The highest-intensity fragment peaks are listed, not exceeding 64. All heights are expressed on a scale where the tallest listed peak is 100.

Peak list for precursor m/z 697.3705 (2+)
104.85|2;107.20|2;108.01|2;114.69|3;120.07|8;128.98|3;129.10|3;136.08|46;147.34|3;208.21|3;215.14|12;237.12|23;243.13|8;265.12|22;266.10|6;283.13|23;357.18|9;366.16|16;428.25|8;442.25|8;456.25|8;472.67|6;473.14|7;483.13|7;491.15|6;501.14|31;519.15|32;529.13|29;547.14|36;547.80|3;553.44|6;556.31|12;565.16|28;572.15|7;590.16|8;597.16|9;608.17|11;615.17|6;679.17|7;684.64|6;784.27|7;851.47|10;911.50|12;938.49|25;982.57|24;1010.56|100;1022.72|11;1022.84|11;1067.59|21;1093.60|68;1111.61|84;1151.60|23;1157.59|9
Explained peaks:
y1: 120.07
y2: 283.13
y8: 938.49
y10: 1151.60
b2: 243.13
b3: 357.18
b4: 456.25
b8: 911.50
b9: 1010.56
b10: 1111.61
b10++: 556.31
y2-H2O: 265.12
y3-H2O: 366.16
b10-H2O: 1093.60
a2: 215.14
a4: 428.25
a9: 982.57
imm Y: 136.08
Peptide call: LENVIRDAVTYT [99%]
Theoretical neutral mass: 1392.7249 Da
Intensity explained: 58%
Bond coverage: 7 of 11
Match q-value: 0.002
Protein match: Histone H4 (H4C1, P62805)
Taxon: Homo sapiens
Neutral mass: 1392.726 Da
Order not shown by the fragments: L1-E2, I5-A8

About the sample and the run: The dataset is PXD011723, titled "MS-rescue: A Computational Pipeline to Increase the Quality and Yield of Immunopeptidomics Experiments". Sample from Homo sapiens. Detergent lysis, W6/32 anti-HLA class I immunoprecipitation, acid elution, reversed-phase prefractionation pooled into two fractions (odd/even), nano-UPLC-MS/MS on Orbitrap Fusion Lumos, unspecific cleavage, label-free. Digestion enzyme: none used. Instrument | Orbitrap Fusion Lumos.